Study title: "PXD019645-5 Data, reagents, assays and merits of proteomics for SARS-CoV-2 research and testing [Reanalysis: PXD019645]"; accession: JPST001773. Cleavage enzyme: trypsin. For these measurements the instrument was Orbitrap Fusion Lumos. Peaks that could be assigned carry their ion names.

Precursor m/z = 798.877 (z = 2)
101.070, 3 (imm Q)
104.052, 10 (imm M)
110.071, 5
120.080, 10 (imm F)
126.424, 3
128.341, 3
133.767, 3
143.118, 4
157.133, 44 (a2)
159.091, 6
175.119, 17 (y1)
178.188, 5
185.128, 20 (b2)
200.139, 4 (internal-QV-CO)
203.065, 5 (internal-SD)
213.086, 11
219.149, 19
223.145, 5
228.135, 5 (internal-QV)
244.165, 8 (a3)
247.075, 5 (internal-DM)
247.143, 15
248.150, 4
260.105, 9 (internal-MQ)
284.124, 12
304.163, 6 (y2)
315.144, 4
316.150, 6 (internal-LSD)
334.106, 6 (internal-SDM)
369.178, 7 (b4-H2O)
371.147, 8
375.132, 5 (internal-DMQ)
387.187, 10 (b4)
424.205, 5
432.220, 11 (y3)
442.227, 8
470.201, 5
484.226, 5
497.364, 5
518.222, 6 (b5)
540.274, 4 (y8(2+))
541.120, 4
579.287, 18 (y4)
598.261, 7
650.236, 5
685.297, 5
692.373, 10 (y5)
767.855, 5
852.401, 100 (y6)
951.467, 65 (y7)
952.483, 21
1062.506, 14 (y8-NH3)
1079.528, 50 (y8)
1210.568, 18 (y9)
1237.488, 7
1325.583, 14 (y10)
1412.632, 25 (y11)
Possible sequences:
- ALSDMQVC[Carbamidomethyl]LFQER	0.99
PTMs: carbamidomethylation on C8 | Molecular formula: C67H109N19O22S2 | Calculated monoisotopic mass: 1595.7436 Da | Matched intensity: 73% | Bonds covered: 11 of 12 | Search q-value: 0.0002